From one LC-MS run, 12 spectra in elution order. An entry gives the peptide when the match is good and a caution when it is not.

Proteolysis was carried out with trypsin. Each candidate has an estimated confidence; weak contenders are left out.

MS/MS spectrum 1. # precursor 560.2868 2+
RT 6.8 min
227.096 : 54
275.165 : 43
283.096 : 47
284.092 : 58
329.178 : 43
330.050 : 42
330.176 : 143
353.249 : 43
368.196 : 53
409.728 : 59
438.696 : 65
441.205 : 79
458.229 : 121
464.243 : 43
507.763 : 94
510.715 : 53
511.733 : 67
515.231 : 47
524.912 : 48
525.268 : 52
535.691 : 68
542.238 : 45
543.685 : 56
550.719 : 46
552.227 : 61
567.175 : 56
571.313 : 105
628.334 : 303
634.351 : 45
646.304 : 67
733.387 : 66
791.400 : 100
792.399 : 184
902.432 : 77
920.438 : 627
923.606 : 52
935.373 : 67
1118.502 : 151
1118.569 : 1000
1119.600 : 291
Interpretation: AKEYGIAPDR [confident]
PTMs: none
Calculated monoisotopic mass: 1118.5720 Da
Error: -11.6 ppm
Neutral mass: 1118.559 Da
Explained peaks:
227.096 : 54 ?
275.165 : 43 ?
283.096 : 47 ?
284.092 : 58 ?
329.178 : 43 b3
330.050 : 42 ?
330.176 : 143 ?
353.249 : 43 ?
368.196 : 53 ?
409.728 : 59 ?
438.696 : 65 ?
441.205 : 79 y4-NH3
458.229 : 121 y4
464.243 : 43 ?
507.763 : 94 ?
510.715 : 53 ?
511.733 : 67 ?
515.231 : 47 ?
524.912 : 48 ?
525.268 : 52 ?
535.691 : 68 ?
542.238 : 45 ?
543.685 : 56 ?
550.719 : 46 ?
552.227 : 61 ?
567.175 : 56 ?
571.313 : 105 y5
628.334 : 303 y6
634.351 : 45 ?
646.304 : 67 ?
733.387 : 66 ?
791.400 : 100 y7
792.399 : 184 ?
902.432 : 77 y8-H2O
920.438 : 627 y8
923.606 : 52 ?
935.373 : 67 ?
1118.502 : 151 ?
1118.569 : 1000 ?
1119.600 : 291 ?

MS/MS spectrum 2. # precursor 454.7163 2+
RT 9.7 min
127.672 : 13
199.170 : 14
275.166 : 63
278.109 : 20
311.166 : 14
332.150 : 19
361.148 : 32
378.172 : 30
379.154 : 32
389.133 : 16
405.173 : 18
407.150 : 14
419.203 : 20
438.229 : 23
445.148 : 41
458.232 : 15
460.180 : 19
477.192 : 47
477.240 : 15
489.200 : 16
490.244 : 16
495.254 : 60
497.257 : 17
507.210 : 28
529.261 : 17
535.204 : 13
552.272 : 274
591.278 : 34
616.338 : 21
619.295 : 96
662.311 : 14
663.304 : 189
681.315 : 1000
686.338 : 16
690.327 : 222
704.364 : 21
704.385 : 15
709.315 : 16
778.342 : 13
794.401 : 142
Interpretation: unidentified
Neutral mass: 907.418 Da

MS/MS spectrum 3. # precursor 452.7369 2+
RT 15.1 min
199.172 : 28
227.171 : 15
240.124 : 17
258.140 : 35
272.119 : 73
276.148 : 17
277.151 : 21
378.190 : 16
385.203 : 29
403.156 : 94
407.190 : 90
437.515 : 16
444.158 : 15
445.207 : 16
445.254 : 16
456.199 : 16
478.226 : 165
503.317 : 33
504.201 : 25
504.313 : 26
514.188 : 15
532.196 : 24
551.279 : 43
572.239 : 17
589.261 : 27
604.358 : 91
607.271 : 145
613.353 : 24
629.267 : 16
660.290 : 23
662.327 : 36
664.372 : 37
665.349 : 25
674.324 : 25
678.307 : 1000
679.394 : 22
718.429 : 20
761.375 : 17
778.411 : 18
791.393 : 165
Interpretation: ILAEAMEK [fairly confident]
PTMs: none
Calculated monoisotopic mass: 903.4736 Da
Error: -15.8 ppm
Neutral mass: 903.459 Da
Explained peaks:
199.172 : 28 ?
227.171 : 15 b2
240.124 : 17 ?
258.140 : 35 y2-H2O
272.119 : 73 internal AEA
276.148 : 17 y2
277.151 : 21 ?
378.190 : 16 ?
385.203 : 29 internal LAEA
403.156 : 94 ?
407.190 : 90 y3
437.515 : 16 ?
444.158 : 15 ?
445.207 : 16 ?
445.254 : 16 ?
456.199 : 16 ?
478.226 : 165 y4
503.317 : 33 ?
504.201 : 25 ?
504.313 : 26 ?
514.188 : 15 ?
532.196 : 24 ?
551.279 : 43 ?
572.239 : 17 ?
589.261 : 27 y5-H2O
604.358 : 91 ?
607.271 : 145 y5
613.353 : 24 ?
629.267 : 16 ?
660.290 : 23 y6-H2O
662.327 : 36 ?
664.372 : 37 ?
665.349 : 25 ?
674.324 : 25 ?
678.307 : 1000 y6
679.394 : 22 ?
718.429 : 20 ?
761.375 : 17 ?
778.411 : 18 ?
791.393 : 165 y7

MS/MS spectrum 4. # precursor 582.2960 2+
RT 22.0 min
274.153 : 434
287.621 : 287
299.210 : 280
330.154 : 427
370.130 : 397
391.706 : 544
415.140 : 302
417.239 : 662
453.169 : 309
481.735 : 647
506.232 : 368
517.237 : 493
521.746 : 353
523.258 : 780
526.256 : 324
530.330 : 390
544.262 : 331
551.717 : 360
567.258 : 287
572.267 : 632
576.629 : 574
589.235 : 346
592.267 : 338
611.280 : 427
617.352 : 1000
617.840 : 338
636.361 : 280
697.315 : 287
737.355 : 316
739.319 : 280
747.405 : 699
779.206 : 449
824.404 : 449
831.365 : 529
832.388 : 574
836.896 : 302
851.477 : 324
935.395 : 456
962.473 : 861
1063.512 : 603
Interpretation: no peptide assigned
Neutral mass: 1162.577 Da

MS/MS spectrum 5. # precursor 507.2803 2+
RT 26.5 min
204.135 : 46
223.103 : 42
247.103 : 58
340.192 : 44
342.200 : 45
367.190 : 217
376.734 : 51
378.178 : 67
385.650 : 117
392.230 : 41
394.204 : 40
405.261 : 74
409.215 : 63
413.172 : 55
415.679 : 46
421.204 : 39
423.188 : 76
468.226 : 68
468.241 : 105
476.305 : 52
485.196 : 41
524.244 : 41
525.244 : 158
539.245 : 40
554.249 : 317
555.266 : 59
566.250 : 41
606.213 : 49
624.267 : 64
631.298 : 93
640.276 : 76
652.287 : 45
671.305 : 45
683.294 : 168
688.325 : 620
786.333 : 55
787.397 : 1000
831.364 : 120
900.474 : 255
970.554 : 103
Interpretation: no reliable match
Neutral mass: 1012.546 Da

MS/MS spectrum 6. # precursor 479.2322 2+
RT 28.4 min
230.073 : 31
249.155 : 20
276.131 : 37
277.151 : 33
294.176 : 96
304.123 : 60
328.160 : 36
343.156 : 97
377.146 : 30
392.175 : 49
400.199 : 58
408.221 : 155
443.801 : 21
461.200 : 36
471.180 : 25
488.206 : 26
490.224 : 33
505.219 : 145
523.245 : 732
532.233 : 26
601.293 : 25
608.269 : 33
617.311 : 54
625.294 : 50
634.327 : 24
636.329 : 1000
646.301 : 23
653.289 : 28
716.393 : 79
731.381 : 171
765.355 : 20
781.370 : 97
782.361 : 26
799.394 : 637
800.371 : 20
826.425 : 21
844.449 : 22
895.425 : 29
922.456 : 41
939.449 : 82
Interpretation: GTYLDNFK [fairly confident]
PTMs: none
Calculated monoisotopic mass: 956.4603 Da
Error: -11.0 ppm
Neutral mass: 956.450 Da
Explained peaks:
230.073 : 31 internal DN
249.155 : 20 ?
276.131 : 37 ?
277.151 : 33 y2-NH3
294.176 : 96 y2
304.123 : 60 b3-H2O
328.160 : 36 ?
343.156 : 97 internal LDN
377.146 : 30 ?
392.175 : 49 internal YLD
400.199 : 58 y6++
408.221 : 155 y3
443.801 : 21 ?
461.200 : 36 ?
471.180 : 25 ?
488.206 : 26 ?
490.224 : 33 internal LDNF
505.219 : 145 ?
523.245 : 732 y4
532.233 : 26 b5-H2O
601.293 : 25 ?
608.269 : 33 ?
617.311 : 54 ?
625.294 : 50 ?
634.327 : 24 ?
636.329 : 1000 y5
646.301 : 23 ?
653.289 : 28 ?
716.393 : 79 ?
731.381 : 171 ?
765.355 : 20 ?
781.370 : 97 ?
782.361 : 26 y6-NH3
799.394 : 637 y6
800.371 : 20 ?
826.425 : 21 ?
844.449 : 22 ?
895.425 : 29 ?
922.456 : 41 ?
939.449 : 82 ?

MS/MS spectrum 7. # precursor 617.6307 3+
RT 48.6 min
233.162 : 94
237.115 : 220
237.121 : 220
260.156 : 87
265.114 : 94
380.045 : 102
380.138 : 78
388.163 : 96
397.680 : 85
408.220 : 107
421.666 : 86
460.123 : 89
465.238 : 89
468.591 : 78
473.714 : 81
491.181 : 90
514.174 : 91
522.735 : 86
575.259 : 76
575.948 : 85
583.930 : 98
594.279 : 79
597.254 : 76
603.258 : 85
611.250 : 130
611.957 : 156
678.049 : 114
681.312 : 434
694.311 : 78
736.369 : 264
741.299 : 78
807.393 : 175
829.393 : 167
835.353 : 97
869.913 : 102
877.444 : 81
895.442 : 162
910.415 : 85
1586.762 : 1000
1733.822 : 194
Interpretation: no peptide assigned
Neutral mass: 1849.870 Da

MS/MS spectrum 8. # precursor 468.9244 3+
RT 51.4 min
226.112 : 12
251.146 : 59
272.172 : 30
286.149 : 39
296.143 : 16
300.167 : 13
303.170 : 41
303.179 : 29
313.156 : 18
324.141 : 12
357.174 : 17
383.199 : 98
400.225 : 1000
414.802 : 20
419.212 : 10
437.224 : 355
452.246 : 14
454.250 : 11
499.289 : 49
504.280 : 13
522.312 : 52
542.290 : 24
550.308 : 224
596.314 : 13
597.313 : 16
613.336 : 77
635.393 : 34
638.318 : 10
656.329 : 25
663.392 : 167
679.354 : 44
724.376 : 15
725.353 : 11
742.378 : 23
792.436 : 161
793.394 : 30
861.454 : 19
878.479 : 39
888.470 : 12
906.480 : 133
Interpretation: unidentified
Neutral mass: 1403.751 Da

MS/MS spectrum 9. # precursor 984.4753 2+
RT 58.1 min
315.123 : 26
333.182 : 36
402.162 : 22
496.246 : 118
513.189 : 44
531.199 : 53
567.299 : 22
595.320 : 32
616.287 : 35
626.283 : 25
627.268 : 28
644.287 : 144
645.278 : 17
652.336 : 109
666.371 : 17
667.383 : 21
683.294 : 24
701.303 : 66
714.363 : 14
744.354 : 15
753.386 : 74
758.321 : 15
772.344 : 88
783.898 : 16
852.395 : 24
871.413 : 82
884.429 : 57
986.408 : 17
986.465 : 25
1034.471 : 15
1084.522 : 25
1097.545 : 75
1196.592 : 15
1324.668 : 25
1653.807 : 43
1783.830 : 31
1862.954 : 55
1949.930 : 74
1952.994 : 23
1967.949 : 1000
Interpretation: none found
Neutral mass: 1966.936 Da

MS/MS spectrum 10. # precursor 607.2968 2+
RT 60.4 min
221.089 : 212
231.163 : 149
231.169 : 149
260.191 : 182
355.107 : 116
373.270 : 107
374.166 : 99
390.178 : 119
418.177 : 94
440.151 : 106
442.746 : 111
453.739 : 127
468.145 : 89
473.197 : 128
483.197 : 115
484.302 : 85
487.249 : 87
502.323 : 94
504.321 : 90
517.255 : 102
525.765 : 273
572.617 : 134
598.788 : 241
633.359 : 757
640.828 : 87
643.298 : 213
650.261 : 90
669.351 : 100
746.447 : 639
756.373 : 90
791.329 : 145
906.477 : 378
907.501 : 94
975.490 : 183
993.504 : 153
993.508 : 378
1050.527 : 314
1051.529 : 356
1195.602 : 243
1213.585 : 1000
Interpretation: YGSC(cam)LMELLK [confident]
PTMs: carbamidomethylation on C4
Calculated monoisotopic mass: 1212.5883 Da
Error: -7.6 ppm
Neutral mass: 1212.579 Da
Explained peaks:
221.089 : 212 b2
231.163 : 149 ?
231.169 : 149 ?
260.191 : 182 ?
355.107 : 116 ?
373.270 : 107 ?
374.166 : 99 ?
390.178 : 119 ?
418.177 : 94 internal GSC(cam)L
440.151 : 106 ?
442.746 : 111 ?
453.739 : 127 y7++
468.145 : 89 ?
473.197 : 128 ?
483.197 : 115 ?
484.302 : 85 ?
487.249 : 87 ?
502.323 : 94 y4
504.321 : 90 ?
517.255 : 102 y9-NH3++
525.765 : 273 y9++
572.617 : 134 ?
598.788 : 241 precursor-NH3++
633.359 : 757 y5
640.828 : 87 ?
643.298 : 213 ?
650.261 : 90 ?
669.351 : 100 ?
746.447 : 639 y6
756.373 : 90 ?
791.329 : 145 ?
906.477 : 378 y7
907.501 : 94 ?
975.490 : 183 y8-H2O
993.504 : 153 ?
993.508 : 378 y8
1050.527 : 314 y9
1051.529 : 356 y9 iso1
1195.602 : 243 ?
1213.585 : 1000 precursor

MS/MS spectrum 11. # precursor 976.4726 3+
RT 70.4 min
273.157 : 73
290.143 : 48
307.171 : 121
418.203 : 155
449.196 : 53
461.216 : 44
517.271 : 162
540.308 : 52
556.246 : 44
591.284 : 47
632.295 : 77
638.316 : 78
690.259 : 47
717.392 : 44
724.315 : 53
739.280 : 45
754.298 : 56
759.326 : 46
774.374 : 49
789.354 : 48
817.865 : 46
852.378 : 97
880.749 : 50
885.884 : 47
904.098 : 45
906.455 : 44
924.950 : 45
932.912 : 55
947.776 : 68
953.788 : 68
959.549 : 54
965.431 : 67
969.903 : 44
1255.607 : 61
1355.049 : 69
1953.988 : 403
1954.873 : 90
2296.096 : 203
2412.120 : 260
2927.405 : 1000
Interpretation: AFAQVDGYEVALC(cam)DIKQEWAEGGKDK [tentative]
Neutral mass: 2926.396 Da
Explained peaks:
273.157 : 73 ?
290.143 : 48 b3
307.171 : 121 ?
418.203 : 155 b4
449.196 : 53 internal GYEV
461.216 : 44 ?
517.271 : 162 b5
540.308 : 52 ?
556.246 : 44 ?
591.284 : 47 ?
632.295 : 77 b6
638.316 : 78 y11++
690.259 : 47 ?
717.392 : 44 ?
724.315 : 53 ?
739.280 : 45 ?
754.298 : 56 ?
759.326 : 46 ?
774.374 : 49 ?
789.354 : 48 ?
817.865 : 46 ?
852.378 : 97 b8
880.749 : 50 ?
885.884 : 47 ?
904.098 : 45 ?
906.455 : 44 ?
924.950 : 45 ?
932.912 : 55 ?
947.776 : 68 ?
953.788 : 68 ?
959.549 : 54 ?
965.431 : 67 ?
969.903 : 44 ?
1255.607 : 61 ?
1355.049 : 69 ?
1953.988 : 403 ?
1954.873 : 90 ?
2296.096 : 203 y20
2412.120 : 260 ?
2927.405 : 1000 ?

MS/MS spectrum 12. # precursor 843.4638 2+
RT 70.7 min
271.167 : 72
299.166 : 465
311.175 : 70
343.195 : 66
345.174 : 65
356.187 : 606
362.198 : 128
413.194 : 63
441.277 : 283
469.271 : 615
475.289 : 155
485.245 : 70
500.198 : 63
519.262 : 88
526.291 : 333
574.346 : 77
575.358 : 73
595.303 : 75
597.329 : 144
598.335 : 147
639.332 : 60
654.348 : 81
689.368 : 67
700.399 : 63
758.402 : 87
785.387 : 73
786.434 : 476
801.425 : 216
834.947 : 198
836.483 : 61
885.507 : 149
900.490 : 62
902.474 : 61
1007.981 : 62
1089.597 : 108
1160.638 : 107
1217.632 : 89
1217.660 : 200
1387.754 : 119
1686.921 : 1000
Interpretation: no confident match
Neutral mass: 1684.913 Da